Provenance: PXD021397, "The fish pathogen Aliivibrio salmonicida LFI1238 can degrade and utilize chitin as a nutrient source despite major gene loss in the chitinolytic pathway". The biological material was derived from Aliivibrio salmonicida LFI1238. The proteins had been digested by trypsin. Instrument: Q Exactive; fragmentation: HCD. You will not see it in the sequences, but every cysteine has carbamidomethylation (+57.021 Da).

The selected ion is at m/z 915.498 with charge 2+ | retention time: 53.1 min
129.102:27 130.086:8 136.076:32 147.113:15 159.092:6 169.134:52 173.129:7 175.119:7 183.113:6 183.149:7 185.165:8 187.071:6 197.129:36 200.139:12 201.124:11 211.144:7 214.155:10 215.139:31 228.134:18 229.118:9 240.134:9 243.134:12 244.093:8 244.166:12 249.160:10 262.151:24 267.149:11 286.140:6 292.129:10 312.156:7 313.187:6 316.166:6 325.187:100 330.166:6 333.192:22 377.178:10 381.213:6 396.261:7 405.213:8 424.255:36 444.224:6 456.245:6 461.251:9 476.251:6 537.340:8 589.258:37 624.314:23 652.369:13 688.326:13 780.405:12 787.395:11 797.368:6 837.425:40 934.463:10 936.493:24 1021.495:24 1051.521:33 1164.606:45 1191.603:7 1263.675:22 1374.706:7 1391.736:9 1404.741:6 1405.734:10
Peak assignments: y1-18 = 129.102, y1-17 = 130.086, Imm-Y = 136.076, y1 = 147.113, Imm-W = 159.092, a2 = 215.139, b2 = 243.134, VGGV internal = 313.187, y2-17 = 316.166, PVQ internal = 325.187, y2 = 333.192, PVQV internal = 424.255, y3-17 = 444.224, QVLD internal = 456.245, y3 = 461.251, PVQVL internal = 537.340, y4 = 624.314, PVQVLD internal = 652.369, y6 = 780.405, y7 = 837.425, y8 = 936.493, y9 = 1051.521, y10 = 1164.606, y11 = 1263.675, y12-17 = 1374.706, y12 = 1391.736
Proposed peptide: EIPVQVLDVGGVYQWK [confident]
Elemental formula: C86H132N20O24
Share of listed intensity explained: 55%
Bonds covered: 12 of 15
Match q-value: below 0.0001
From protein: Glutamate synthase [NADPH] large chain (gltB, B6EKZ4)
Residues: 795-810
Species: Aliivibrio salmonicida
Precursor neutral mass: 1828.981 Da
Apparently also in the isolation window: YLQALGVSADQISIVSYGEEKPLVLGQTAEDYAK (4+, m/z 914.72): y3 = 381.213, b3 = 405.213, b4 = 476.251, y7 = 797.368, y13 = 1404.741